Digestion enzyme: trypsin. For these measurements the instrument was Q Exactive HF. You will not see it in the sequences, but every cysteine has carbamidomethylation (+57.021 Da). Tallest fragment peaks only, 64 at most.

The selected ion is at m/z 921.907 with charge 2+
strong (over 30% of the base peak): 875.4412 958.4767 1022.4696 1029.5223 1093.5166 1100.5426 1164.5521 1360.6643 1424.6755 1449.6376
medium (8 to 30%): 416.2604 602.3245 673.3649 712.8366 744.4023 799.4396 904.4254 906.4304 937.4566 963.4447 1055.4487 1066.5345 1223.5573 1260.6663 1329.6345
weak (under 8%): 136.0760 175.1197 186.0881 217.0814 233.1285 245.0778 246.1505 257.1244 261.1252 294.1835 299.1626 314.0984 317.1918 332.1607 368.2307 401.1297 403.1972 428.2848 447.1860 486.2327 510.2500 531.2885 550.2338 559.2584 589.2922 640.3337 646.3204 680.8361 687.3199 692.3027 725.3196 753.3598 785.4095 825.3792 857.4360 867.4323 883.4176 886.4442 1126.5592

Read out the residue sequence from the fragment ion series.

Converting the precursor at m/z 921.907 (2+) to neutral mass gives 1841.799 Da.

y fragments, read from the C-terminus, starting with one water and one proton (19.018):
y1 175.1197: +156.1019 = R
y3 317.1918: +142.0721 = tentatively A + A
y4 416.2604: +99.0686 = V
y5 531.2885: +115.0281 = D
y6 602.3245: +71.0360 = A
y7 673.3649: +71.0404 = A
y8 744.4023: +71.0374 = A
y9 875.4412: +131.0389 = M
y10 1022.4696: +147.0284 = M(+15.99)
y11 1093.5166: +71.0470 = A
y12 1164.5521: +71.0355 = A
y14 1424.6755: +260.1234 = tentatively L/I + M(+15.99), or P + Y, order unknown
Whole peptide (MH+) minus the last y ion: 418.13 = a stretch that the mass alone does not identify

Putting the steps together: (418.13 Da)(260.1234 Da)AAM[Oxidation]MAAADV(142.0721 Da)R. This is not a full sequence.

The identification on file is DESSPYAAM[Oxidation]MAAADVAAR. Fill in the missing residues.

Gap 418.13 -> DESS (418.134)
Gap 260.1234 -> PY (260.116)
Gap 142.0721 -> AA (142.074)
Its calculated mass is 1841.792 Da, and the precursor gives 1841.799.

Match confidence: 0.99
Peak annotations: [(136.0760, "Y immonium"), (175.1197, "y1"), (217.0814, "a2"), (245.0778, "b2"), (314.0984, "b3-H2O"), (317.1918, "y3"), (332.1607, "internal PYA"), (401.1297, "b4-H2O"), (403.1972, "internal PYAA"), (416.2604, "y4"), (531.2885, "y5"), (550.2338, "internal PYAAM[Oxidation]"), (602.3245, "y6"), (673.3649, "y7"), (680.8361, "y14-CH4SO++"), (712.8366, "y14++"), (744.4023, "y8"), (857.4360, "y9-H2O"), (875.4412, "y9"), (958.4767, "y10-CH4SO"), (1022.4696, "y10"), (1029.5223, "y11-CH4SO"), (1093.5166, "y11"), (1164.5521, "y12"), (1360.6643, "y14-CH4SO"), (1424.6755, "y14")]